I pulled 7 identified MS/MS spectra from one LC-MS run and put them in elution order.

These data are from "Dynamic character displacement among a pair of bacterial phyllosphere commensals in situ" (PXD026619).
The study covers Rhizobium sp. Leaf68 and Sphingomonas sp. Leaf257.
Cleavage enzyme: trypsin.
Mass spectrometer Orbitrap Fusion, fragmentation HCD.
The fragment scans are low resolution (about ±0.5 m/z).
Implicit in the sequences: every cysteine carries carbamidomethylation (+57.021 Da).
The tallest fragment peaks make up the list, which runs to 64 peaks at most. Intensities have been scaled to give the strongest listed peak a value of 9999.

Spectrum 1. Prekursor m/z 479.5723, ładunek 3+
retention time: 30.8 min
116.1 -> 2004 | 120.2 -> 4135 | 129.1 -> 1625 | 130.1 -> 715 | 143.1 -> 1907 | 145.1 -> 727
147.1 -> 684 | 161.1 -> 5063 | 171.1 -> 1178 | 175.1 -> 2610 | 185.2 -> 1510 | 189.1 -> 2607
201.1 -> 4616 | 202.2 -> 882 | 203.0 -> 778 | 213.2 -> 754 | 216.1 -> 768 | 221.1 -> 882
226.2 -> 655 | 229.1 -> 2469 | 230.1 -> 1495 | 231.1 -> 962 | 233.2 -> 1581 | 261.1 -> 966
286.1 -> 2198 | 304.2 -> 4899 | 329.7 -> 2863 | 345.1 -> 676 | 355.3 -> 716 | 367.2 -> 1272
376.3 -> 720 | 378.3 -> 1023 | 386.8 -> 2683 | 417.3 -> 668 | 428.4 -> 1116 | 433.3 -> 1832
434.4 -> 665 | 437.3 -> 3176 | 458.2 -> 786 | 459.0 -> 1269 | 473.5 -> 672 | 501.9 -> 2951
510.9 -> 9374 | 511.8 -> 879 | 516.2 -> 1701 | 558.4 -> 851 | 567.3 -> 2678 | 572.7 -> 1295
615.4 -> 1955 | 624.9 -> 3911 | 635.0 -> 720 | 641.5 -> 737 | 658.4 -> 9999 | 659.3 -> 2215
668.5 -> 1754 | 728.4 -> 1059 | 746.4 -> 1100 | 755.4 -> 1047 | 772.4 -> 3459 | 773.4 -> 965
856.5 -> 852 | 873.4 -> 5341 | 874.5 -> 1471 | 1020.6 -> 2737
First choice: TSDIFTNPKEER [0.99]
Modified residues: none
Formula: C61H97N17O23
Precursor error: +0.5 ppm
Matched intensity: 66%
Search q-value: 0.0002
Annotation: 120.2 = immonium F | 161.1 = a2 | 171.1 = b2-18 | 175.1 = y1 | 189.1 = b2 | 286.1 = b3-18 or y2-18 | 304.2 = y2 or b3 | 329.7 = y5(2+) | 386.8 = y6(2+) | 417.3 = b4 | 428.4 = y7-18(2+) | 433.3 = y3 | 434.4 = y3 iso1 | 437.3 = y7(2+) | 473.5 = prec-18(3+) | 501.9 = y8-18(2+) | 510.9 = y8(2+) | 558.4 = b10-18(2+) or y9-18(2+) | 567.3 = y9(2+) or b10(2+) | 624.9 = y10(2+) | 658.4 = y5 | 659.3 = y5 iso1 | 668.5 = y11(2+) | 772.4 = y6 | 773.4 = y6 iso1 | 856.5 = y7-17 | 873.4 = y7 | 874.5 = y7 iso1 | 1020.6 = y8

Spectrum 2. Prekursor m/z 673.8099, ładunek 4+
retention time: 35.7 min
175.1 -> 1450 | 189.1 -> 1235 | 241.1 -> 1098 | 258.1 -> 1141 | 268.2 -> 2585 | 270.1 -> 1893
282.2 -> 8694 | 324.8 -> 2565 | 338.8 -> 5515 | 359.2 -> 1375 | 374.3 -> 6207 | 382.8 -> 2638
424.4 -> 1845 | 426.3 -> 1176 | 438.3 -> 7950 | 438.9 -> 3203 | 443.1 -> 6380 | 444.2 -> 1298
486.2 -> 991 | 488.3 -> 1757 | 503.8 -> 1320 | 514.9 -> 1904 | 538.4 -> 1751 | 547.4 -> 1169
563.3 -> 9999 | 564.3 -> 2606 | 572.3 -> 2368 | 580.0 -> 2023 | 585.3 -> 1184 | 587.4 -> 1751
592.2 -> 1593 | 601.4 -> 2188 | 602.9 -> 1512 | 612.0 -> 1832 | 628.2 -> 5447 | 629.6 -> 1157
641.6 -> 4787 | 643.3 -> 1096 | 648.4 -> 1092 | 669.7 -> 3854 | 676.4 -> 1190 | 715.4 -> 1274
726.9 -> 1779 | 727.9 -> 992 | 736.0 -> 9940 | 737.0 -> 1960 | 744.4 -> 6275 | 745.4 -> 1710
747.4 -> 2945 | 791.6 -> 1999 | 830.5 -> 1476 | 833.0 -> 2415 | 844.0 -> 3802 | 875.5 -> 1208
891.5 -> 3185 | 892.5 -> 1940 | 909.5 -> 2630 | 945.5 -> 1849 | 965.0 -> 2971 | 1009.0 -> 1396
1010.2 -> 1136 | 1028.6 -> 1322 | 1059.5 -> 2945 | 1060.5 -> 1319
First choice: TRPAHIAQMSEPDDDHFATEPNGR [0.99]
Modified residues: none
Formula: C112H170N36O40S
Precursor error: +0.3 ppm
Matched intensity: 62%
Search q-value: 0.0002
Annotation: 175.1 = y1 | 241.1 = b2-17 | 258.1 = b2 | 282.2 = b5(2+) | 338.8 = b6(2+) | 374.3 = b7(2+) | 426.3 = b4 | 438.3 = b8(2+) | 443.1 = y4 | 444.2 = y4 iso1 | 503.8 = b9(2+) | 514.9 = y9(2+) | 547.4 = b10(2+) | 563.3 = b5 | 564.3 = b5 iso1 | 572.3 = y5 | 612.0 = b11(2+) | 648.4 = a6 | 669.7 = prec-18(4+) | 676.4 = b6 | 736.0 = y13(2+) | 744.4 = y7 | 745.4 = y7 iso1 | 747.4 = b7 | 833.0 = b15(2+) | 844.0 = y15(2+) | 875.5 = b8 | 891.5 = y8 | 892.5 = y8 iso1 | 909.5 = y16(2+) | 1009.0 = y18(2+) | 1028.6 = y9

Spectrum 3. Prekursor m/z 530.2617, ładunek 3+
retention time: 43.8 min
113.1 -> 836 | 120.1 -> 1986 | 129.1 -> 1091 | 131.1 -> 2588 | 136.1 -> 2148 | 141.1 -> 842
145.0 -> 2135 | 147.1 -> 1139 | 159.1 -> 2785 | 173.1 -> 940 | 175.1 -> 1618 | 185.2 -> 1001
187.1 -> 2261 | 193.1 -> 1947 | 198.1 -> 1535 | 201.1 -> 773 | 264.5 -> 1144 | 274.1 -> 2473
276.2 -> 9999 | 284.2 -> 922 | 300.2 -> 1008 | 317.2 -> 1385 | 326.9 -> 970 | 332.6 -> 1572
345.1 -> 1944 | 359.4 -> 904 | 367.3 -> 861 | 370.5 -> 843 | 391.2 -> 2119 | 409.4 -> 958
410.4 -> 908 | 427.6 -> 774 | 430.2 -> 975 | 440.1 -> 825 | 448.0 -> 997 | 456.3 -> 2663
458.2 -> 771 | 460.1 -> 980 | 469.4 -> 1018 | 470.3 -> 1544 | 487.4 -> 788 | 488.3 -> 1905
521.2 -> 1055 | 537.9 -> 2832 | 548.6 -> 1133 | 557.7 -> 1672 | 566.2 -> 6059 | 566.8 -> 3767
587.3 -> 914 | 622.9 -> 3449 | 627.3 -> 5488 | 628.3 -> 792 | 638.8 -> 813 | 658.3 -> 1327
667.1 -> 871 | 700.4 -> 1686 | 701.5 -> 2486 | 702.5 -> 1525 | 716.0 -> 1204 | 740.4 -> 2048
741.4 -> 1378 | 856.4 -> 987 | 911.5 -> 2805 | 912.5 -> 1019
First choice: ASGEIGYGNLVHDTR [0.99]
Modified residues: none
Formula: C67H105N21O24
Precursor error: -0.5 ppm
Matched intensity: 51%
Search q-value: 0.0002
Annotation: 131.1 = a2 | 136.1 = immonium Y | 141.1 = b2-18 | 159.1 = b2 | 175.1 = y1 | 276.2 = y2 | 317.2 = a4 | 345.1 = b4 | 391.2 = y3 | 427.6 = y7(2+) | 430.2 = a5 | 456.3 = y8(2+) | 458.2 = b5 | 487.4 = a6 | 537.9 = y9(2+) | 566.2 = y10(2+) | 622.9 = y11(2+) | 627.3 = y5 | 628.3 = y5 iso1 | 716.0 = y13(2+) | 740.4 = y6 | 911.5 = y8 | 912.5 = y8 iso1

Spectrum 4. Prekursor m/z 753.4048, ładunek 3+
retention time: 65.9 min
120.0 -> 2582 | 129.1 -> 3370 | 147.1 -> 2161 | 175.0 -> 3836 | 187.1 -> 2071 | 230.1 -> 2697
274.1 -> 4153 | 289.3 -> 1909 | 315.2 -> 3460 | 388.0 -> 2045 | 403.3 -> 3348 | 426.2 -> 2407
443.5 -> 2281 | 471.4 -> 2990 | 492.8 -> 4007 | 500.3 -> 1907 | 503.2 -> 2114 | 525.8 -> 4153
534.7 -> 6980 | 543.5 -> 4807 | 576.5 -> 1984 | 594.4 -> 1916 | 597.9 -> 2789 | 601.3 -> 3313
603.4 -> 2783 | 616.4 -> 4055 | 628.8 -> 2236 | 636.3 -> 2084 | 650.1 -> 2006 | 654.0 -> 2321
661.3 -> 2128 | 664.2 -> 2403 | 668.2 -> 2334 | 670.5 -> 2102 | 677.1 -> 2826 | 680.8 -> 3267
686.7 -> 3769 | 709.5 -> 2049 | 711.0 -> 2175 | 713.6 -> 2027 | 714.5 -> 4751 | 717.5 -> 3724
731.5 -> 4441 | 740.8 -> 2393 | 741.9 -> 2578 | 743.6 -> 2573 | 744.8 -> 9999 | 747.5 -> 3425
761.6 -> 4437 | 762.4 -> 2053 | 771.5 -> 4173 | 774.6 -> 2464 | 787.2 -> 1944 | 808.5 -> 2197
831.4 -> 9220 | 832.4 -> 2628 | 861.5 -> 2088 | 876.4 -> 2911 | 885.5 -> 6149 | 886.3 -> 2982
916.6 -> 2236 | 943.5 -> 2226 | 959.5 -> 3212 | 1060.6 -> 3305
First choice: RVITMLGNVTLTQGGNTVNGGR [0.99]
Modified residues: none
Formula: C93H164N32O31S
Precursor error: -1.6 ppm
Matched intensity: 42%
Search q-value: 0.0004
Annotation: 129.1 = a1 | 175.0 = y1 | 289.3 = y3 | 388.0 = y8(2+) | 403.3 = y4 | 443.5 = b8(2+) | 492.8 = b9(2+) | 543.5 = b10(2+) | 601.3 = b5 | 603.4 = y6 | 714.5 = b6 or b13(2+) | 717.5 = y7 | 744.8 = y15(2+) | 747.5 = prec-18(3+) | 771.5 = b7 or b15(2+) | 831.4 = y9 | 832.4 = y9 iso1 | 885.5 = b8 | 886.3 = b8 iso1 | 959.5 = y10 | 1060.6 = y11

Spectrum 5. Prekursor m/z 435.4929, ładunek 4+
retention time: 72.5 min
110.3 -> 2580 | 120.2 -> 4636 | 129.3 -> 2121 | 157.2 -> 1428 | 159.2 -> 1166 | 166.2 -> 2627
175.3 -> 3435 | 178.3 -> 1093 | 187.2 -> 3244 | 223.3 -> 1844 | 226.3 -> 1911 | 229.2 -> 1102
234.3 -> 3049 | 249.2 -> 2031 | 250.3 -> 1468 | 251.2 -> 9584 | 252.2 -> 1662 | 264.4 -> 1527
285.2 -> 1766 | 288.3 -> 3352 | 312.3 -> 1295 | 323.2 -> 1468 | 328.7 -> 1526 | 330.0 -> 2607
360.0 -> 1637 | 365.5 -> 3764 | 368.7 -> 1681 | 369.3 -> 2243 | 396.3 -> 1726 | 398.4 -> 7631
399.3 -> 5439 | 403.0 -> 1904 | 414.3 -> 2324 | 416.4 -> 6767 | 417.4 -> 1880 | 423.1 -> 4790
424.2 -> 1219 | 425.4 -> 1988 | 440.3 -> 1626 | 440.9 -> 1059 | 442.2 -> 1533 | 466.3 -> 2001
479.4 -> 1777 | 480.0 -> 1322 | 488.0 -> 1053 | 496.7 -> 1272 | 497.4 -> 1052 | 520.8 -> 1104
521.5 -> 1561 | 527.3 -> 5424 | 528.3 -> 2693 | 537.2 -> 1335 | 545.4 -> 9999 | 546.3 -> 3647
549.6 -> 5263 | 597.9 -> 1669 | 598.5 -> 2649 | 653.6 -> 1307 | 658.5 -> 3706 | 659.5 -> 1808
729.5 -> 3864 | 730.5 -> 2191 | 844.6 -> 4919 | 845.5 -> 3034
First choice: LHFEPGTLDAIEKIR [0.99]
Modified residues: none
Formula: C79H127N21O23
Precursor error: +0.6 ppm
Matched intensity: 55%
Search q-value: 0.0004
Annotation: 120.2 = immonium F | 157.2 = y1-18 | 175.3 = y1 | 223.3 = a2 | 251.2 = b2 | 264.4 = b4(2+) | 288.3 = y2 | 330.0 = y5(2+) | 365.5 = y6(2+) | 398.4 = b3 or y3-18 | 416.4 = y3 | 417.4 = y3 iso1 | 423.1 = y7(2+) | 479.4 = y8(2+) | 527.3 = b4 | 545.4 = y4 | 546.3 = y4 iso1 | 597.9 = b11(2+) | 658.5 = y5 | 659.5 = y5 iso1 | 729.5 = y6 | 730.5 = y6 iso1 | 844.6 = y7 | 845.5 = y7 iso1

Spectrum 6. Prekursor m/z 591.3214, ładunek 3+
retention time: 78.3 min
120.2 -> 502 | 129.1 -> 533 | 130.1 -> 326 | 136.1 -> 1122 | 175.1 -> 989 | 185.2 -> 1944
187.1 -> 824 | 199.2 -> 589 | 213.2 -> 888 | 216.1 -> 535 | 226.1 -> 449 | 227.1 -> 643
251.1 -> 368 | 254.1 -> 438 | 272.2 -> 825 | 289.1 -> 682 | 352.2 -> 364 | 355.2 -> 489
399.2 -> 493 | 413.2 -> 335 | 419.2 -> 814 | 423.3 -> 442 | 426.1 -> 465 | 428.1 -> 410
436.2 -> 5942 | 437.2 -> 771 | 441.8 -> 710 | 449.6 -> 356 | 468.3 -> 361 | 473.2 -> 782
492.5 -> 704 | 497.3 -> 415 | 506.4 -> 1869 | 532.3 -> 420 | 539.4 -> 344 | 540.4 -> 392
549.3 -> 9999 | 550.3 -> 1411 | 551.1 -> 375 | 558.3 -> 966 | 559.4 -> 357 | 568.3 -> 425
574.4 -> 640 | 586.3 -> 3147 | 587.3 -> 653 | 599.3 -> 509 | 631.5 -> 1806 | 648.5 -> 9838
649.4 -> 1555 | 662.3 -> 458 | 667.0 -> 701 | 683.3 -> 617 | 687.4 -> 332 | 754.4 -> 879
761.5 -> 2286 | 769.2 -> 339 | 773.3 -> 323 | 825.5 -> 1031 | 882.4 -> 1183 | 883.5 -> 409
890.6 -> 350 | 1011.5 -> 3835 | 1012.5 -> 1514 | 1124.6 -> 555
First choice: YATHLPAAGEIVIFNR [0.99]
Modified residues: none
Formula: C82H126N22O22
Precursor error: +0.4 ppm
Matched intensity: 78%
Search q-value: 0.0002
Annotation: 120.2 = immonium F | 136.1 = immonium Y | 175.1 = y1 | 272.2 = y2-17 | 289.1 = y2 | 413.2 = b8(2+) | 419.2 = y3-17 | 436.2 = y3 | 437.2 = y3 iso1 | 441.8 = b9(2+) | 473.2 = b4 | 497.3 = b10-18(2+) | 506.4 = b10(2+) | 532.3 = y4-17 | 549.3 = y4 | 550.3 = y4 iso1 | 558.3 = a5 | 568.3 = b5-18 | 586.3 = b5 | 587.3 = b5 iso1 | 631.5 = y5-17 | 648.5 = y5 | 649.4 = y5 iso1 | 683.3 = b6 | 754.4 = b7 | 761.5 = y6 | 825.5 = b8 | 882.4 = b9 | 883.5 = b9 iso1 | 890.6 = y7 | 1011.5 = b10 | 1012.5 = b10 iso1 | 1124.6 = b11

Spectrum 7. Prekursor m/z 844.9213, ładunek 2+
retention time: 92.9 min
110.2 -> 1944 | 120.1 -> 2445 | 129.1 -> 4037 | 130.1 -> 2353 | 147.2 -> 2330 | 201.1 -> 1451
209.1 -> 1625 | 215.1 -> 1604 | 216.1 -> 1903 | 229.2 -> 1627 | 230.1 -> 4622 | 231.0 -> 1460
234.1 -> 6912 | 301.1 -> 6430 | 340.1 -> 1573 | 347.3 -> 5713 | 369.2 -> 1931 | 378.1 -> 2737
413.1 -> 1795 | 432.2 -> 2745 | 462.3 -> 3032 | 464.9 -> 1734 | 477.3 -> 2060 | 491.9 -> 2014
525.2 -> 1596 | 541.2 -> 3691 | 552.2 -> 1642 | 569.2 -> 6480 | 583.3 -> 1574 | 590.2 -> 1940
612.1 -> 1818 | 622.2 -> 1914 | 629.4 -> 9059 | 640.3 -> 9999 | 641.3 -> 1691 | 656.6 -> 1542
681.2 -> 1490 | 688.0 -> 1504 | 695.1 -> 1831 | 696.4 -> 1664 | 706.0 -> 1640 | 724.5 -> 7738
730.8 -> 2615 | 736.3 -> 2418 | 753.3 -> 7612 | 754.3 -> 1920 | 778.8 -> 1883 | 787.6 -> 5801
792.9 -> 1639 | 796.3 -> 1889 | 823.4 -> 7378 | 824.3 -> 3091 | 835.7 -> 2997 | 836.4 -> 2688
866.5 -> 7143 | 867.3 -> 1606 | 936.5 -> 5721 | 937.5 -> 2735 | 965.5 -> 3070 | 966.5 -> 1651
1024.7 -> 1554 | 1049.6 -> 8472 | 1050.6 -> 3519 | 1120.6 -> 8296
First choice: DNAMHALIVFDDLSK [0.99]
Modified residues: none
Formula: C74H117N19O24S
Precursor error: +2.4 ppm
Matched intensity: 74%
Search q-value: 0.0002
Annotation: 110.2 = immonium H | 120.1 = immonium F | 129.1 = y1-18 | 147.2 = y1 | 230.1 = b2 | 234.1 = y2 | 301.1 = b3 | 347.3 = y3 | 432.2 = b4 | 462.3 = y4 | 525.2 = y9(2+) | 541.2 = a5 | 552.2 = b5-17 | 569.2 = b5 | 622.2 = b6-18 | 629.4 = y11(2+) | 640.3 = b6 | 641.3 = b6 iso1 | 695.1 = y12(2+) | 724.5 = y6 | 736.3 = b7-17 | 753.3 = b7 | 754.3 = b7 iso1 | 787.6 = y14(2+) | 823.4 = y7 | 824.3 = y7 iso1 | 866.5 = b8 | 867.3 = b8 iso1 | 936.5 = y8 | 937.5 = y8 iso1 | 965.5 = b9 | 966.5 = b9 iso1 | 1049.6 = y9 | 1050.6 = y9 iso1 | 1120.6 = y10